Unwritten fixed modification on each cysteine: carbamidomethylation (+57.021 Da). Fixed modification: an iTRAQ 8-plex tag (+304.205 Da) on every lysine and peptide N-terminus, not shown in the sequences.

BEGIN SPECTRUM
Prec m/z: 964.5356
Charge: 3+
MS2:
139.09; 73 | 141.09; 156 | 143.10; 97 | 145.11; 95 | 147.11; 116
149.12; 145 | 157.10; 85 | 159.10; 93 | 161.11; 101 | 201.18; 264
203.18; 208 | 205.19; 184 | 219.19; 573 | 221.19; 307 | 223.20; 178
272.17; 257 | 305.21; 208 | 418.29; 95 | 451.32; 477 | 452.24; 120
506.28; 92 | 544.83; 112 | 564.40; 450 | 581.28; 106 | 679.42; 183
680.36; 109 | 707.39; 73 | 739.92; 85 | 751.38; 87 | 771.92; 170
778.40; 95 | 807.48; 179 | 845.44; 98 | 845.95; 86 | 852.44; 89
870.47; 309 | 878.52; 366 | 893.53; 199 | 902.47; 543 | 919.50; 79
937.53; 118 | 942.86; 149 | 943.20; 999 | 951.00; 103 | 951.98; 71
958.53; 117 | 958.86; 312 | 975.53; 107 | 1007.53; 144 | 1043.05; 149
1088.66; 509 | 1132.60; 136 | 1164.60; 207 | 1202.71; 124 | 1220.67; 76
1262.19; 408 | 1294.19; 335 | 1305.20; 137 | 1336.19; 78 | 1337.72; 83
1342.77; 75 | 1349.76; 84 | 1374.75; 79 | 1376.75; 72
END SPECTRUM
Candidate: M(+15.99)EVATKEEFNPIAQDIK - firm, 99%
Error: -1.0 ppm
Explained intensity: 52%
Species: Phaeodactylum tricornutum
Residues whose order the peaks leave open: K6-E7
Ion assignments: whole tag at 305.21, y1 at 451.32, b1 at 452.24, y7(2+) at 544.83, y2 at 564.40, b2 at 581.28, y3 at 679.42, b3 at 680.36, b7(2+) at 707.39, y10(2+) at 739.92, b4 at 751.38, b8(2+) at 771.92, y4 at 807.48, b9(2+) at 845.44, b5 at 852.44, y5 at 878.52, b10(2+) at 902.47, parent-CH4SO(3+) at 943.20, b11(2+) at 951.00, parent-H2O(3+) at 958.53, parent-NH3(3+) at 958.86, b12(2+) at 1007.53, b13(2+) at 1043.05, y7 at 1088.66, b15(2+) at 1164.60, y8 at 1202.71, y16(2+) at 1220.67, y9 at 1349.76

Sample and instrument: The sample was obtained from Phaeodactylum tricornutum. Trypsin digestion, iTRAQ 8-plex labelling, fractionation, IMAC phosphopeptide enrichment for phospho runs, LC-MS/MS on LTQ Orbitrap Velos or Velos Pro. Conditions of this sample: material: cells. The proteins had been digested by trypsin. What were the spectra measured on? LTQ Orbitrap Velos.